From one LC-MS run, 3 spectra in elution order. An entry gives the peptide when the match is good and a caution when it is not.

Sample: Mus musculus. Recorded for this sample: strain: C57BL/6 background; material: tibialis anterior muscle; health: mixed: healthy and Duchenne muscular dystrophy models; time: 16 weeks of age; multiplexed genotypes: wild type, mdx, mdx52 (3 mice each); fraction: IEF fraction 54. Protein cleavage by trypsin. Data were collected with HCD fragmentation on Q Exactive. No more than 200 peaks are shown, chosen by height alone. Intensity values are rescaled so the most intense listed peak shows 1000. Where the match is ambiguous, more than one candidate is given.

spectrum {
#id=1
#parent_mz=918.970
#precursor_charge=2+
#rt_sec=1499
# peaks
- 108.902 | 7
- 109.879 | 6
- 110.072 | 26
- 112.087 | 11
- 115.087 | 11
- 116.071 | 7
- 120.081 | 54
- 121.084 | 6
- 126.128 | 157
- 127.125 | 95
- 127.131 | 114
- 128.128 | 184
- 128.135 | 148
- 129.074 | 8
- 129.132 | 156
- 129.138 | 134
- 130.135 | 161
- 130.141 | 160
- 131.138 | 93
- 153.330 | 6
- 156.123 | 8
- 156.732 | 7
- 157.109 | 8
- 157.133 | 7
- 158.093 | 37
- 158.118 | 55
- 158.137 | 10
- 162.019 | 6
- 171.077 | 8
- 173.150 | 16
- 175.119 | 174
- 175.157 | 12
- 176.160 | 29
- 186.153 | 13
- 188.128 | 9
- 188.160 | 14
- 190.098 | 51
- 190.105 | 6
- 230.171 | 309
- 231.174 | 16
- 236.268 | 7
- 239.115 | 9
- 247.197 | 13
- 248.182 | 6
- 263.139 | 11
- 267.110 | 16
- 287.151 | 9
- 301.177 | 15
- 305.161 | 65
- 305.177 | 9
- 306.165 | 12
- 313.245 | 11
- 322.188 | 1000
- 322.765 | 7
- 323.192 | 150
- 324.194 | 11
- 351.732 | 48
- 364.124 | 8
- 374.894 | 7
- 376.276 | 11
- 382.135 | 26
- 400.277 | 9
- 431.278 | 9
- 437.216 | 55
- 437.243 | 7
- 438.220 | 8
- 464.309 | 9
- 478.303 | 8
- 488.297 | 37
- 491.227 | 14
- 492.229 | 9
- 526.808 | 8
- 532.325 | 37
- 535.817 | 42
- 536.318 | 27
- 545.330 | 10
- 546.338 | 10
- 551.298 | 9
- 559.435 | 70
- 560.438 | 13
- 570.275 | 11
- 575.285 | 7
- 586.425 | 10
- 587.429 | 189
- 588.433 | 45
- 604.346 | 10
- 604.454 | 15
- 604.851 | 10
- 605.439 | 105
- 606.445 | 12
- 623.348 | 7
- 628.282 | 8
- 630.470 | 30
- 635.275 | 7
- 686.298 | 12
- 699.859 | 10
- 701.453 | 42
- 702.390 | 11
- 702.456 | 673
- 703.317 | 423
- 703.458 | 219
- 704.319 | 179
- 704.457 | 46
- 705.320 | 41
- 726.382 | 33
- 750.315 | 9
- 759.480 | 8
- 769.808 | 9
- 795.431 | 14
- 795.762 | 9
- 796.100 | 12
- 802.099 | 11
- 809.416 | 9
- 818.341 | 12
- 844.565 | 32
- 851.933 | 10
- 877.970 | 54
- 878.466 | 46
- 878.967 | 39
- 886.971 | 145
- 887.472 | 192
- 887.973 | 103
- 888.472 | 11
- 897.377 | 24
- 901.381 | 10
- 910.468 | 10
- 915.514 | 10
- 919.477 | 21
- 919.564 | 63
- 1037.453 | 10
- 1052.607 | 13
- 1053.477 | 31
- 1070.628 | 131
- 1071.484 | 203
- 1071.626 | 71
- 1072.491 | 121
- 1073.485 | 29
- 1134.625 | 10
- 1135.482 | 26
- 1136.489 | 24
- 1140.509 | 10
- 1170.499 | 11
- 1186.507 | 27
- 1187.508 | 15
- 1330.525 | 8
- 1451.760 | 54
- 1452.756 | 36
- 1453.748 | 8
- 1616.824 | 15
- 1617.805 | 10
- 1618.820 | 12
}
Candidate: (tmt)-K(tmt)N(deam)GLM(ox)DHEDFR
Confidence in the match: 0.99
Modified residues: a TMT 6/10/11-plex tag on the N-terminus, a TMT 6/10/11-plex tag on K1, deamidation on N2 and oxidation on M5 | Source protein: Alpha-actinin-2 (Actn2, Q9JI91) | Species: Mus musculus | Order not fixed by the main ion series: L4-M5, H7-E8
Assigned peaks: y1 175.12, y2 322.19, y3 437.22, y5 703.32, y6 818.34, y9 1135.48, b1 587.43, b2 702.46, b3 759.48, b6 1134.63, y1-H2O 157.11, y1-NH3 158.09, y2-NH3 305.16, y7-CH4SO 901.38, y9-CH4SO 1071.48, y10-CH4SO 1186.51, b6-CH4SO 1070.63, b9-CH4SO 1451.76, a1 559.44, precursor-CH4SO++ 886.97, internal-HE-CO 239.12, internal-HE 267.11, internal-DHE-H2O 364.12, internal-DHE 382.14, imm(H) 110.07, imm(R-NH3) 112.09, imm(F) 120.08, cleaved tag 230.17, tag reporter 126.13, tag reporter 127.13, tag reporter 127.13, tag reporter 128.13, tag reporter 128.14, tag reporter 129.13, tag reporter 129.14, tag reporter 130.14, tag reporter 130.14, tag reporter 131.14, imm(F) M+1 121.08, cleaved tag M+1 231.17, y2-NH3 M+1 306.17, y2 M+1 323.19, y2 M+2 324.19, y3 M+1 438.22, a1 M+1 560.44, b1 M+1 588.43, b2 M+1 703.46, y5 M+1 704.32, b2 M+2 704.46, y5 M+2 705.32, precursor-CH4SO++ M+1 887.47, precursor-CH4SO++ M+2 887.97, precursor-CH4SO++ M+3 888.47, b6-CH4SO M+1 1071.63, y9-CH4SO M+1 1072.49, y9-CH4SO M+2 1073.49, y9 M+1 1136.49, y10-CH4SO M+1 1187.51, b9-CH4SO M+1 1452.76, b9-CH4SO M+2 1453.75

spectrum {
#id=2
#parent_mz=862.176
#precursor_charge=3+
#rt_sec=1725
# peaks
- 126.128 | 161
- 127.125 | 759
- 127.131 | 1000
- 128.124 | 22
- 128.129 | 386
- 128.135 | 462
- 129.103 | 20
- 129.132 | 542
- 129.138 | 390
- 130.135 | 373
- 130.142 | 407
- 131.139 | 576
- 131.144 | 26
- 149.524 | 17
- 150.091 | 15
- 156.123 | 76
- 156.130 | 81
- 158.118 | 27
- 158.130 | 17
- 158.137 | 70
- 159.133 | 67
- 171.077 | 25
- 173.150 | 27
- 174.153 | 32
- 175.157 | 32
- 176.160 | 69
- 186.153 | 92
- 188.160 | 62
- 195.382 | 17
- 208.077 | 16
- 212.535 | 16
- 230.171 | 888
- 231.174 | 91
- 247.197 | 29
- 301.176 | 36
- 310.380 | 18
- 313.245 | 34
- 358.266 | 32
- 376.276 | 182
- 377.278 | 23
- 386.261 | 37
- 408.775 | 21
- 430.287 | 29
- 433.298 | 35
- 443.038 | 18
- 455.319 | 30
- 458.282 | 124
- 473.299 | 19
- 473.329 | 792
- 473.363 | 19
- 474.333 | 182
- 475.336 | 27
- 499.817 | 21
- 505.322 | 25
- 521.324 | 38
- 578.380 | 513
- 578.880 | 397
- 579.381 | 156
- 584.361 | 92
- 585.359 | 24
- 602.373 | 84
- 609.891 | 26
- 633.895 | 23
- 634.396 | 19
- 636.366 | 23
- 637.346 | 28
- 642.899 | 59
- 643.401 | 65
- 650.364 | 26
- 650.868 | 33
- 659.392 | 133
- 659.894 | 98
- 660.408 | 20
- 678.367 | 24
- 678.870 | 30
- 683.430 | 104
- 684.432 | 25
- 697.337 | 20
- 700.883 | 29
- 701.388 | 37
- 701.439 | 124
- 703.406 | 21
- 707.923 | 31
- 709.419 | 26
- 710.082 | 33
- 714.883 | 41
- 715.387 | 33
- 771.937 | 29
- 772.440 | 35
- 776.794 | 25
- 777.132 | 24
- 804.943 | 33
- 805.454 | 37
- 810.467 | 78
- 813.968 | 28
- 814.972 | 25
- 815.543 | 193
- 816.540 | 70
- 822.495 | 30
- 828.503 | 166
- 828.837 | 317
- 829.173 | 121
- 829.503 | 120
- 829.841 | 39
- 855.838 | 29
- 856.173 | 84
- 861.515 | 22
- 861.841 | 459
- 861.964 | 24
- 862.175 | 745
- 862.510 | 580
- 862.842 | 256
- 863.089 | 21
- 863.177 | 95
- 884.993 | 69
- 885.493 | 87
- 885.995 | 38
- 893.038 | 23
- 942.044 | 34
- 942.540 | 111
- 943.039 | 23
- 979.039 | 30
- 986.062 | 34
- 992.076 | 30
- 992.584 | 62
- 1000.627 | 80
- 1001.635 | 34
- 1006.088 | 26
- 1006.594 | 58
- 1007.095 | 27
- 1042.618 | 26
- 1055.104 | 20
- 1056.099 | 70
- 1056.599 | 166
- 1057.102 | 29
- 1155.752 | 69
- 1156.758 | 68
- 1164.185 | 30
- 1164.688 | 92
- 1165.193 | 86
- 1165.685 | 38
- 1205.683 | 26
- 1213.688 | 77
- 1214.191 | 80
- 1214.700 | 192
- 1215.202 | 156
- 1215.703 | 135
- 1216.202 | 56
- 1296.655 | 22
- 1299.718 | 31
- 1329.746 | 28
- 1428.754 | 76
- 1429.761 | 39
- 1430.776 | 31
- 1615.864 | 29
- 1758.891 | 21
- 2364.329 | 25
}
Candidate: (tmt)-K(succ)K(tmt)PEEEEPK(tmt)VEPK(tmt) selected as M+1
Confidence in the match: 0.90
Modified residues: a TMT 6/10/11-plex tag on the N-terminus, succinylation on K1, a TMT 6/10/11-plex tag on K2, a TMT 6/10/11-plex tag on K9 and a TMT 6/10/11-plex tag on K13 | Source protein: Titin (Ttn, A2ASS6) | Species: Mus musculus | Order not fixed by the main ion series: P3-E4, P8-K9
Assigned peaks: y1 376.28, y2 473.33, y3 602.37, y4 701.44, y6 1155.75, y6++ 578.38, y7++ 642.90, y9++ 771.94, y11++ 884.99, y12+++ 709.42, b1 458.28, b2 815.54, b4++ 521.32, b6 1299.72, b6++ 650.36, b7 1428.75, b7++ 714.88, b9++ 942.04, b11++ 1056.10, y1-H2O 358.27, y2-H2O 455.32, y3-H2O 584.36, y4-H2O 683.43, y7-H2O++ 633.90, y12-NH3++ 1055.10, a1 430.29, precursor-H2O+++ 855.84, precursor-NH3+++ 856.17, precursor+++ 861.84, cleaved tag 230.17, tag reporter 126.13, tag reporter 127.13, tag reporter 127.13, tag reporter 128.12, tag reporter 128.13, tag reporter 128.14, tag reporter 129.13, tag reporter 129.14, tag reporter 130.14, tag reporter 130.14, tag reporter 131.14, tag reporter 131.14, cleaved tag M+1 231.17, y1 M+1 377.28, y2 M+1 474.33, y2 M+2 475.34, y6++ M+1 578.88, y6++ M+2 579.38, y3-H2O M+1 585.36, y7-H2O++ M+1 634.40, y7++ M+1 643.40, b6++ M+1 650.87, y4-H2O M+1 684.43, b7++ M+1 715.39, y9++ M+1 772.44, b2 M+1 816.54, precursor+++ M+1 862.18, precursor+++ M+2 862.51, precursor+++ M+3 862.84, y11++ M+1 885.49, y11++ M+2 886.00, b9++ M+1 942.54, b9++ M+2 943.04, b11++ M+1 1056.60, b11++ M+2 1057.10, y6 M+1 1156.76, b7 M+1 1429.76, b7 M+2 1430.78

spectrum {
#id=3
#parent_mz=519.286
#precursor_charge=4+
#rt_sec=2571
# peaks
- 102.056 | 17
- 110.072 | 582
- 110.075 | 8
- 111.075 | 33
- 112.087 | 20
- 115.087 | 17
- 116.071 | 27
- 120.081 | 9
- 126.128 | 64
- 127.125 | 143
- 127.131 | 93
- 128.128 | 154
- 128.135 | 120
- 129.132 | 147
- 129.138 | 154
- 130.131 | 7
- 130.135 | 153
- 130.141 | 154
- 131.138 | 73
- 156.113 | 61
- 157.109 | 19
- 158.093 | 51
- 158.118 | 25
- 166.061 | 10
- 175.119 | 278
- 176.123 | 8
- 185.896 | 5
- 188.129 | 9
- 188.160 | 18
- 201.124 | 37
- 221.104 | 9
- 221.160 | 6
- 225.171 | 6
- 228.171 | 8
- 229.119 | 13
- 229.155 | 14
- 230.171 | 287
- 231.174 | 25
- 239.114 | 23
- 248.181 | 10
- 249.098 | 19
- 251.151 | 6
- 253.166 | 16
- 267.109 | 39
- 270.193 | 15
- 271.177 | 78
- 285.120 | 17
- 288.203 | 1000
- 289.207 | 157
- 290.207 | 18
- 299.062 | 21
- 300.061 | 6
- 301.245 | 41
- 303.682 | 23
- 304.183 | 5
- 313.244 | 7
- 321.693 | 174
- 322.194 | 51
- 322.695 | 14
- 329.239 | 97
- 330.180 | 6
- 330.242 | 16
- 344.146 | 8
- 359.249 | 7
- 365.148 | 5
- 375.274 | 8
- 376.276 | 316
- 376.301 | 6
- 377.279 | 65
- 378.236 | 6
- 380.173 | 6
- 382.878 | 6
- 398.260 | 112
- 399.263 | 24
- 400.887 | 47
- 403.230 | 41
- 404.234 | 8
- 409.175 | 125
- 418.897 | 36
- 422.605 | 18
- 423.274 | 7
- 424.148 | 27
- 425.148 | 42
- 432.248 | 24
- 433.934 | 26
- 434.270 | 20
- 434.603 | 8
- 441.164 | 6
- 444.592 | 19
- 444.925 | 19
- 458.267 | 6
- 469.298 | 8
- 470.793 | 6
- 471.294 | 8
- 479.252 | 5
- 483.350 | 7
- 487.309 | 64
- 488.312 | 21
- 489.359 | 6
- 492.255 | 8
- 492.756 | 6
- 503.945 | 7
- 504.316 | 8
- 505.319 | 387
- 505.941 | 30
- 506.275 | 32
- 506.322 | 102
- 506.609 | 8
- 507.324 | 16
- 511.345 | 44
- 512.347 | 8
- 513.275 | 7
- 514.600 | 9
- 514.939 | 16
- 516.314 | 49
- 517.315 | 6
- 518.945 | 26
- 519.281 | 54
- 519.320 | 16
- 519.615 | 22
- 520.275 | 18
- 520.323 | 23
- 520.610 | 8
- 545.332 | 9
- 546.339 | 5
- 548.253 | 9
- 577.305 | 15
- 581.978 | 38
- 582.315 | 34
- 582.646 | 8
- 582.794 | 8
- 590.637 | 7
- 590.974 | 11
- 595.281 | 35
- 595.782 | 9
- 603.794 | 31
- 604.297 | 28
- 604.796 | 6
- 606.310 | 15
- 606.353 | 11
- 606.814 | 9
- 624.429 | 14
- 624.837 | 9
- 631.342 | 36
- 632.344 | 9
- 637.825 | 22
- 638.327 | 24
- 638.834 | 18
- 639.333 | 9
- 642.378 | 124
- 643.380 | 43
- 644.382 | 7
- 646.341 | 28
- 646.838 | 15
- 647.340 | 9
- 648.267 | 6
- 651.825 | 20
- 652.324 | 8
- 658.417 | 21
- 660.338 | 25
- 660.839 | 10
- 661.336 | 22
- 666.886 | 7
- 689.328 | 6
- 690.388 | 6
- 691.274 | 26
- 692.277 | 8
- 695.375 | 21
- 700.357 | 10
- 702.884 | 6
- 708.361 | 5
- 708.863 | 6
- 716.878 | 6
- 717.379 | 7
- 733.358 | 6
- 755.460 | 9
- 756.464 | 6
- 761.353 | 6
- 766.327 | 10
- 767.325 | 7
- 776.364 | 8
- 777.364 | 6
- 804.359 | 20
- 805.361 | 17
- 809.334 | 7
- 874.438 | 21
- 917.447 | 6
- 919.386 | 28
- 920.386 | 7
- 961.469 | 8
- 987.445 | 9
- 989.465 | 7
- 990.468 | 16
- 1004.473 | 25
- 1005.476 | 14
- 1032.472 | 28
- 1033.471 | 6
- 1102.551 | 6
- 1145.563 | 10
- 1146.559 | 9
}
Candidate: SLQLEAQTYERIHEK(tmt)
Confidence in the match: 0.25
Other candidates: anything else (prob. 0.75)
Assigned peaks: y1 376.28, y2 505.32, y2++ 253.17, y3 642.38, y3++ 321.69, y4 755.46, y4++ 378.24, b2 201.12, b11++ 660.34, b12++ 716.88, y1-NH3 359.25, y2-H2O 487.31, b11-NH3++ 651.83, b12-NH3++ 708.36, precursor++++ 519.28, imm(E) 102.06, imm(H) 110.07, imm(R-NH3) 112.09, cleaved tag 230.17, tag reporter 126.13, tag reporter 127.13, tag reporter 127.13, tag reporter 128.13, tag reporter 128.14, tag reporter 129.13, tag reporter 129.14, tag reporter 130.13, tag reporter 130.14, tag reporter 130.14, tag reporter 131.14, imm(H) M+1 111.08, cleaved tag M+1 231.17, y3++ M+1 322.19, y3++ M+2 322.70, y1 M+1 377.28, y2-H2O M+1 488.31, y2 M+1 506.32, y2 M+2 507.32, y3 M+1 643.38, y3 M+2 644.38, b11-NH3++ M+1 652.32, b11++ M+1 660.84, b12-NH3++ M+1 708.86, b12++ M+1 717.38, y4 M+1 756.46